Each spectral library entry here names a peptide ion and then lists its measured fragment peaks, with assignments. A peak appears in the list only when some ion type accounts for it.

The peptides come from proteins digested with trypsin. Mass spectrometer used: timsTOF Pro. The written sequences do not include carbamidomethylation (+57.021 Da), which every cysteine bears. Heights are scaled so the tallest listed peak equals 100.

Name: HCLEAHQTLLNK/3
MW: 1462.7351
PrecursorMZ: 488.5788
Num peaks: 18
298.0928 22 b2
357.2064 13 y3-NH3
374.6625 21 b6++
383.1750 18 a3
393.1611 10 b3-H2O
411.1690 11 b3
438.6874 44 b7++
462.7659 18 y8++
480.2038 49 b8-H2O++
540.2187 68 b4
588.3607 13 y5
611.2497 100 b5
650.3057 13 b11-H2O++
663.8359 12 y11++
699.4077 14 y6-NH3
720.3179 43 a6
748.3085 36 b6
924.5024 13 y8
Certainty: firm, 99%